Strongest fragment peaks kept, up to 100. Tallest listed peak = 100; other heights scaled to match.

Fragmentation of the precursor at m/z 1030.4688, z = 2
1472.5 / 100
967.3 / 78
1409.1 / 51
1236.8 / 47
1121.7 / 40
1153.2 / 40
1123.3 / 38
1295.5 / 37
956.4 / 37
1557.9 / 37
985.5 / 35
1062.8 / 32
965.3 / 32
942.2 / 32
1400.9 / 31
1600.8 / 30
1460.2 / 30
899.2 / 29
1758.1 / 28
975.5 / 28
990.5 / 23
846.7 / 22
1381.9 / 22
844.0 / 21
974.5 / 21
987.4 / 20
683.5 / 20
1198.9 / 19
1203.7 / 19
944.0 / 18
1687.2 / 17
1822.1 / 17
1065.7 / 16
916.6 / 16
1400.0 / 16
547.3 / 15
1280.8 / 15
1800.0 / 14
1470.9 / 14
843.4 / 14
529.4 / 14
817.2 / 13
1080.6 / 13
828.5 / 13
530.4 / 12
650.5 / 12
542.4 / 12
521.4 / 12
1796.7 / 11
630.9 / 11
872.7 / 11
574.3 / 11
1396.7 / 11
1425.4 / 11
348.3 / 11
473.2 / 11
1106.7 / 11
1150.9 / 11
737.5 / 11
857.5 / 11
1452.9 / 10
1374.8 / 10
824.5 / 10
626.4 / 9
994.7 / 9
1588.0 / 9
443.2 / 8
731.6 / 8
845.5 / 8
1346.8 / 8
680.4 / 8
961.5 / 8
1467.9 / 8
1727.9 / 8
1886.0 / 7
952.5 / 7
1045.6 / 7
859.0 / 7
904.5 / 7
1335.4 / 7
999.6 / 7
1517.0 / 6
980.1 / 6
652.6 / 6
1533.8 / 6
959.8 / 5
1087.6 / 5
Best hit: LM[Oxidation]ISEAYDFEDQEQAVR (confident)
Share of listed intensity explained: 16% | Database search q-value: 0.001 | From protein: DNA repair and recombination protein RadB (radB, A0A6C0UUY7) | Precursor neutral mass: 2058.923 Da | Stretches of unproven order: L1-M2, S4-E5, D11-E13, Q14-V16
Peak annotations:
473.2 y4
845.5 y7 +DQE
974.5 y8 +E
1121.7 y9 +F
1236.8 y10 +D
1400.0 y11 +Y
1470.9 y12 +A
844.0 y14^2 +SE
1800.0 y15 +I
824.5 b7
1588.0 b13
1886.0 b16 +QAV
828.5 y7-NH3
1452.9 y12-H2O
443.2 b4-H2O

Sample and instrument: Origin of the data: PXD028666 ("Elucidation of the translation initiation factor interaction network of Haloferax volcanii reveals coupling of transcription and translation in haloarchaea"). The sample comes from Haloferax volcanii. Recorded for this sample: material: cytoplasmic extract, nickel affinity eluate; extract: His6-tag co-affinity isolation, tryptic digest. The digest was prepared with trypsin. Acquisition details: instrument LTQ Orbitrap Velos, fragmentation CID. Low-resolution MS/MS; allow 0.5 m/z on fragment masses.